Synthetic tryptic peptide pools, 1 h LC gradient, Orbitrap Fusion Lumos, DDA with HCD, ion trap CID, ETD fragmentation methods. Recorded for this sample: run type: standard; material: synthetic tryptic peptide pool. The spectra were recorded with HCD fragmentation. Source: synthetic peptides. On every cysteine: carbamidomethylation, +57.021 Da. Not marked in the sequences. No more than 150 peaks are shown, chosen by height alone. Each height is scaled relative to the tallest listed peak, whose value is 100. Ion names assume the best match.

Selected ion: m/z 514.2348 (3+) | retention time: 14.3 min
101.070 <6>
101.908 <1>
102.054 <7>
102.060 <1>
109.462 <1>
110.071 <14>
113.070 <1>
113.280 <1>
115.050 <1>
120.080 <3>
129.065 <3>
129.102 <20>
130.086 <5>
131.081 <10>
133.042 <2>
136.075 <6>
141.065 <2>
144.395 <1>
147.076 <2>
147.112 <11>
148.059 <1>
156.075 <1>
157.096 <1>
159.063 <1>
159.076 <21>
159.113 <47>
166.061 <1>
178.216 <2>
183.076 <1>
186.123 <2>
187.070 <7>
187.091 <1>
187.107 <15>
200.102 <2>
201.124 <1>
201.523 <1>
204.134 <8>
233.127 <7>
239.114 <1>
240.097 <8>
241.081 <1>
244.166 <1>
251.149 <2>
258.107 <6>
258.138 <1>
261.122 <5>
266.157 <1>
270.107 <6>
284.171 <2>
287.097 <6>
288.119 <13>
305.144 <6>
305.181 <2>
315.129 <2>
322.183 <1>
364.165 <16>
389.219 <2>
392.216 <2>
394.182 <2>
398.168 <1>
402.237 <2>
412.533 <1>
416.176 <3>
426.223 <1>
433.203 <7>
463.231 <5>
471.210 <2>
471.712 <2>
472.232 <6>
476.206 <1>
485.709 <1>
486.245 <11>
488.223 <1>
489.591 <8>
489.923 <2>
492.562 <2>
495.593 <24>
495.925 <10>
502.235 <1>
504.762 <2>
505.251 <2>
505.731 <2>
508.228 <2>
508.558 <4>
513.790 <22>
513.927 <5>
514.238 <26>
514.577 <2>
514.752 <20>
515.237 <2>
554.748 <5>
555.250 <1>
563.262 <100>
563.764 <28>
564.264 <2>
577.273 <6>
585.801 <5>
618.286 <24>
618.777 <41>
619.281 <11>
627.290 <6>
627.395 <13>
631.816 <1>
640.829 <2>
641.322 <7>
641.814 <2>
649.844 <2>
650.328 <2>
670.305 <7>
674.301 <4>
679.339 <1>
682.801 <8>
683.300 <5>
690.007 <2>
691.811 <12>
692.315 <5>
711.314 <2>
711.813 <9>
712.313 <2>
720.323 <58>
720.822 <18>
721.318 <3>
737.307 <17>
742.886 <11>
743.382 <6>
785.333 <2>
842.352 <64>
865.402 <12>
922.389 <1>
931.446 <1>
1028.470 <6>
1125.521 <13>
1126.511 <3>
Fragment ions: [(563.262, "y(9)²⁺"), (720.323, "y(12)²⁺"), (618.777, "y(10)-NH3²⁺"), (563.764, "y(9)²⁺ iso1"), (514.238, "p³⁺"), (159.076, "b(2)"), (129.102, "y(1)-H2O"), (720.822, "y(12)²⁺ iso1"), (737.307, "y(6)"), (364.165, "y(3)"), (187.107, "y(2)-NH3"), (288.119, "b(3)"), (1125.521, "y(9)"), (691.811, "y(11)²⁺"), (865.402, "y(7)"), (619.281, "y(10)-NH3²⁺ iso1"), (147.112, "y(1)"), (131.081, "a(2)"), (711.813, "y(12)-NH3²⁺"), (240.097, "int EQ-H2O"), (204.134, "y(2)"), (682.801, "y(11)-H2O²⁺"), (187.070, "int GE"), (233.127, "int PY-CO"), (102.054, "imm. E"), (433.203, "y(7)²⁺"), (577.273, "y(5)"), (101.070, "imm. Q"), (258.107, "int EQ"), (1028.470, "y(8)"), (270.107, "b(3)-H2O"), (136.075, "imm. Y"), (627.290, "y(10)²⁺"), (692.315, "y(11)²⁺ iso1"), (463.231, "y(4)"), (261.122, "int PY"), (130.086, "y(1)-NH3"), (554.748, "y(9)-NH3²⁺"), (683.300, "y(11)-H2O²⁺ iso1"), (508.558, "p-NH3³⁺"), (721.318, "y(12)²⁺ iso2"), (1126.511, "y(9) iso1"), (416.176, "b(4)"), (508.228, "p-H2O³⁺"), (389.219, "int PYK"), (394.182, "b(7)-NH3²⁺"), (315.129, "int GEQ"), (133.042, "imm. C(cam)"), (711.314, "y(12)-H2O²⁺"), (514.577, "p³⁺ iso1"), (564.264, "y(9)²⁺ iso2"), (186.123, "y(2)-H2O"), (712.313, "y(12)-NH3²⁺ iso1"), (141.065, "b(2)-H2O"), (398.168, "b(4)-H2O"), (555.250, "y(9)-NH3²⁺ iso1")]
Putative peptide: TGEQPYKCNVCGK
Reliability: high, 99%
Monoisotopic mass: 1539.6810 Da
Mass error: +1.0 ppm
Residues the ladder does not order: none